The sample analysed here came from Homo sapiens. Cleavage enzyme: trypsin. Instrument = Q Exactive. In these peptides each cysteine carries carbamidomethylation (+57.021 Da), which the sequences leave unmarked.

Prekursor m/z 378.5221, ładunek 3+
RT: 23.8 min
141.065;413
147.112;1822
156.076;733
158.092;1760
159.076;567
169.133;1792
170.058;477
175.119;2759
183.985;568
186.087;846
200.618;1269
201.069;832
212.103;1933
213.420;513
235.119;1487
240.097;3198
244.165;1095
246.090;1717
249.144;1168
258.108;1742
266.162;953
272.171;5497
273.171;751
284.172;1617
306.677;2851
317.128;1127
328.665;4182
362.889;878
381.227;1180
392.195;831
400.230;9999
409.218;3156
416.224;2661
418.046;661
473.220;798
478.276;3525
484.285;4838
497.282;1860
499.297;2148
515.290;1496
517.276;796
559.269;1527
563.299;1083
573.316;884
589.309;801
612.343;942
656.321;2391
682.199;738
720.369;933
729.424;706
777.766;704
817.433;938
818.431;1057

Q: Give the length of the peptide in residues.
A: A total of 10 residues.

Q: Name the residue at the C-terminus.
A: Residue: lysine (K).

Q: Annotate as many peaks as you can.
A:
mz,ion
147.112,y1
246.090,b2
266.162,y2-H2O
284.172,y2
317.128,b3
381.227,y3
409.218,y7(2+)
478.276,y4
589.309,y5-NH3
720.369,y6
817.433,y7

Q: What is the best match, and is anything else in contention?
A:
* MNAPNQPPHK (confidence 99%)

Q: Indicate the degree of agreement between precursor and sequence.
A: m/z calculated: 378.5222. Resulting error: -0.3 ppm.